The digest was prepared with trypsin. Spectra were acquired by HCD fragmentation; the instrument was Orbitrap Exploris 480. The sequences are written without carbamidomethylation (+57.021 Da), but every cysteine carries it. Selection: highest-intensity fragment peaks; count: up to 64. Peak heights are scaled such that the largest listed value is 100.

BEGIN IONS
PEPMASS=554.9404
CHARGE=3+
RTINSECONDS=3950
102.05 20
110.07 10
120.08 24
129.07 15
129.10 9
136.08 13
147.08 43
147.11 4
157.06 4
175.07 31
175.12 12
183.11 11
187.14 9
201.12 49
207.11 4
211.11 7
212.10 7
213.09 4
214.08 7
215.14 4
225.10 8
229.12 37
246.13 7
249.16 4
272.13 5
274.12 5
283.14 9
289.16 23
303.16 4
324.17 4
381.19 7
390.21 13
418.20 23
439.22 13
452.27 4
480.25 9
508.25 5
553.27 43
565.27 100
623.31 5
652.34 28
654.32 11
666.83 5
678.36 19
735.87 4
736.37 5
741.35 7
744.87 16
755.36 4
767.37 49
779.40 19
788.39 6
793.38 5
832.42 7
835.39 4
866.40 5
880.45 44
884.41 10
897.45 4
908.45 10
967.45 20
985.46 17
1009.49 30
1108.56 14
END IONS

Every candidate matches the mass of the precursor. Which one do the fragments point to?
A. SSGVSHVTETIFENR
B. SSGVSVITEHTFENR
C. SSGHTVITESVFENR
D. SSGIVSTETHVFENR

A, SSGVSHVTETIFENR. How many b and y ions does each candidate match? 20 for A, 10 for B, 9 for C and 9 for D.

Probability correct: 99%
Identified fragments: 102.05: imm(E); 110.07: imm(H); 120.08: imm(F); 147.08: a2; 157.06: b2-H2O; 175.07: b2; 175.12: y1; 183.11: internal VT-H2O; 187.14: internal TI-CO; 201.12: internal VT; 214.08: b3-H2O; 215.14: internal TI; 225.10: internal SH; 272.13: y2-NH3; 283.14: y4 2+; 289.16: y2; 324.17: internal VSH; 381.19: internal GVSH; 390.21: y6 2+; 418.20: y3; 565.27: y4; 623.31: b12 2+; 654.32: b7; 666.83: y11 2+; 678.36: y5; 735.87: y13-H2O 2+; 736.37: y13-H2O 2+ 13C; 744.87: y13 2+; 755.36: b8; 779.40: y6; 788.39: y14 2+; 866.40: b9-H2O; 884.41: b9; 908.45: y7; 967.45: b10-H2O; 985.46: b10; 1009.49: y8; 1108.56: y9
Likely also present: EVLDVYTNR/2 at m/z 554.79, with 229.12: b2; 553.27: y4; 652.34: y5; 767.37: y6; 880.45: y7